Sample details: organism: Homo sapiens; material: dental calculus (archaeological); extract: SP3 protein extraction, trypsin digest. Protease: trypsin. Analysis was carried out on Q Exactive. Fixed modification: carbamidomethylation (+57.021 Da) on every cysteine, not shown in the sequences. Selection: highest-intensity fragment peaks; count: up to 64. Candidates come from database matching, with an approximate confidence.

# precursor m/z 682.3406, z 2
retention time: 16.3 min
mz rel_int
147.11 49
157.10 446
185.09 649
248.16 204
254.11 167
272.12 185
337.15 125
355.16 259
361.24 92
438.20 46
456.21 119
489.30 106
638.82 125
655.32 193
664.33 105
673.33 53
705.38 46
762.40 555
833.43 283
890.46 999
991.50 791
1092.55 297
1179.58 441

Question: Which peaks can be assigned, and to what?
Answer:
147.11 → y_1 +K
248.16 → y_2 +T
361.24 → y_3 +L
489.30 → y_5 +GA
705.38 → y_7 +SE
762.40 → y_8 +G
833.43 → y_9 +A
890.46 → y_10 +G
991.50 → y_11 +T
1092.55 → y_12 +T
1179.58 → y_13 +S
638.82 → y_14^2 +P
185.09 → b_2 +SP
272.12 → b_3 +S
254.11 → b_3-18
355.16 → b_4-18
456.21 → b_5-18
157.10 → a_2
673.33 → prec-18^2

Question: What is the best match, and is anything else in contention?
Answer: SPSTTGAGSEGALTK [99%]

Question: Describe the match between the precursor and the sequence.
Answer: Calc. m/z 682.3386, error +2.9 ppm.

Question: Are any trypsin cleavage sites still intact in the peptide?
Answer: No missed cleavages.

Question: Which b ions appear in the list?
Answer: b2 and b3.

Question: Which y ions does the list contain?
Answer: y1, y2, y3, y5, y7, y8, y9, y10, y11, y12, y13 and y14.